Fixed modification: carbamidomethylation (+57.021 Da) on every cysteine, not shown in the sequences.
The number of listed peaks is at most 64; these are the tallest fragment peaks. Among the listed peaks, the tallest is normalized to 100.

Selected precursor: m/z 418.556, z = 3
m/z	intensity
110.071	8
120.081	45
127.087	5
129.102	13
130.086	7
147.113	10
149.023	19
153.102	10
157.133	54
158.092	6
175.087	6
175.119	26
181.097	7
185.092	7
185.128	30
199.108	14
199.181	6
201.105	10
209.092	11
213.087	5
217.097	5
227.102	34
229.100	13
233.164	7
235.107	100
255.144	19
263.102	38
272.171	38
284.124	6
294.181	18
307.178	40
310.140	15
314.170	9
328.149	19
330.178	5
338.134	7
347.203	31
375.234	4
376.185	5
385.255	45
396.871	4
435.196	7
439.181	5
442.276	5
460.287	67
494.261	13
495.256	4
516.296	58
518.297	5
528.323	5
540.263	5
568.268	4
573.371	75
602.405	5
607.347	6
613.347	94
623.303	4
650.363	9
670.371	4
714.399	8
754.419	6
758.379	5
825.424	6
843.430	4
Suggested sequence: ALEPETPMLPR
ID confidence: 0.99
Close rivals: none
Intensity explained: 41%; Protein: Reticulon-1 (RTN1, Q16799); Observed mass: 1252.646 Da; Order not fixed by the main ion series: A1-L2
Peak annotations: a2 = 157.133, y1-NH3 = 158.092, y1 = 175.119, b2 = 185.128, y2-NH3 = 255.144, y2 = 272.171, y5²⁺ = 307.178, int PET-H2O = 310.140, b3 = 314.170, int PET = 328.149, y3 = 385.255, y4 = 516.296, b5 = 540.263, y5 = 613.347, b6-H2O = 623.303, y6 = 714.399, y7-H2O = 825.424, y7 = 843.430

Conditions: Sample organism: Homo sapiens. Tandem mass spectra were obtained by HCD.